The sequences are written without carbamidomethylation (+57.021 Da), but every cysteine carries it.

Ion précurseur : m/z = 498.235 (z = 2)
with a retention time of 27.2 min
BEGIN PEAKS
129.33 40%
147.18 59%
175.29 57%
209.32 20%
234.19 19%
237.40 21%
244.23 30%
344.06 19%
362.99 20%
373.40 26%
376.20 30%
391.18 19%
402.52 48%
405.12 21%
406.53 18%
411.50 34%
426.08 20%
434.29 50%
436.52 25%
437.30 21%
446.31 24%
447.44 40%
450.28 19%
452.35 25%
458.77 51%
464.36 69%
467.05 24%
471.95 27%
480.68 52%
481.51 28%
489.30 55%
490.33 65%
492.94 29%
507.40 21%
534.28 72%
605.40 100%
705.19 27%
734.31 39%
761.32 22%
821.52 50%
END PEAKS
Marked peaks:
147.18 y1 or a2
175.29 b2
234.19 y2 or a3
244.23 b3-18
373.40 b4-18
376.20 y4
391.18 b4
411.50 y9^2
447.44 y5
489.30 parent-18^2
534.28 y6
605.40 y7
734.31 y8
821.52 y9
Proposed peptides:
1) SSSEASAAASK - 99%
Molecular formula: C38H66N12O19
Calculated mass: 994.4567 Da
Backbone bonds with an ion: 6 of 10
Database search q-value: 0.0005
From protein: IQ motif and SEC7 domain-containing protein 3 (Iqsec3, Q3TES0)
Position in protein: 613-623
Organism: Mus musculus
Observed mass: 994.455 Da
Residues the ladder does not order: A8-K11

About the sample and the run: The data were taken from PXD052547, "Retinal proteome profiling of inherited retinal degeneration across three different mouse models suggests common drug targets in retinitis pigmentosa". Derived from Mus musculus. Conditions of this sample: material: retina; genotype: RhoP23H/WT heterozygous; health: retinitis pigmentosa model (autosomal dominant). Cleavage enzyme: trypsin. The spectra come from Orbitrap Fusion Lumos, and fragmentation was by HCD. MS2 resolution: low (0.5 m/z tolerance).